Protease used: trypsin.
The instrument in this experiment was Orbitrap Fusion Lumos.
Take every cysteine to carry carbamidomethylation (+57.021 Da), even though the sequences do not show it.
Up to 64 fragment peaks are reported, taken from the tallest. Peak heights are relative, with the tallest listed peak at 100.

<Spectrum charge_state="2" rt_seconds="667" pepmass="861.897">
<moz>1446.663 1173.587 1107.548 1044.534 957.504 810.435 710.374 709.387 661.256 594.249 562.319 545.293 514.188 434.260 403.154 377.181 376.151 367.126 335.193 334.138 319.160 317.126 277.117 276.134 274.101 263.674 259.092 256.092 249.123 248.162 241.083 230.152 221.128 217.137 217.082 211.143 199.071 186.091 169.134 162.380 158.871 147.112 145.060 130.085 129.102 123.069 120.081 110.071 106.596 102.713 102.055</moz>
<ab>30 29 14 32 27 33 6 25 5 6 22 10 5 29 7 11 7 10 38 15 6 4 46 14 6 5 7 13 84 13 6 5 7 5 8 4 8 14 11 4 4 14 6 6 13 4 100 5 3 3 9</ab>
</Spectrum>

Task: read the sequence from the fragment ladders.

Precursor record: m/z 861.897 | charge 2+ | neutral mass 1721.779 Da.

y series, read from the C-terminus, starting from water plus a proton (19.018):
y1 147.112: +128.094 = K
y2 248.162: +101.050 = T
y3 335.193: +87.031 = S
y4 434.260: +99.067 = V
y5 562.319: +128.059 = Q
y6 709.387: +147.068 = F
y7 810.435: +101.048 = T
y8 957.504: +147.069 = F
y9 1044.534: +87.030 = S
y10 1173.587: +129.053 = E
y? 1446.663: +273.076 = a gap of unknown composition
Spacing between the final y ion and MH+: 276.12 = tentatively E + F, order unknown

We read the b series from the N-terminus, starting from a proton (1.007):
b2 277.117: +276.110 = tentatively E + F, order unknown
b3 334.138: +57.021 = G

From b 334.138, y 1173.587 and the neutral mass: 216.07 = tentatively D + T, or E + S, order unknown

Reading, N- to C-terminus: [276.110 Da]G[216.07 Da]ESFTFQVSTK (unresolved stretches are given as masses).

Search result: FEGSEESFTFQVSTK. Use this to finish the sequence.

276.110 Da is FE, whose residues add up to 276.111.
216.07 Da is SE, whose residues add up to 216.075.
The whole peptide comes to 1721.778 Da, against 1721.779 measured.

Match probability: 99%
Matched peaks: 102.055 Imm-E | 120.081 Imm-F | 129.102 y1-H2O | 130.085 y1-NH3 | 145.060 internal GS | 147.112 y1 | 199.071 internal SE-H2O | 217.082 internal SE | 230.152 y2-H2O | 241.083 internal EE-H2O | 248.162 y2 | 249.123 a2 | 256.092 internal EGS-H2O | 259.092 internal EE | 274.101 internal EGS | 276.134 internal FQ | 277.117 b2 | 334.138 b3 | 335.193 y3 | 377.181 internal TFQ | 434.260 y4 | 545.293 y5-NH3 | 562.319 y5 | 709.387 y6 | 810.435 y7 | 957.504 y8 | 1044.534 y9 | 1173.587 y10 | 1446.663 y13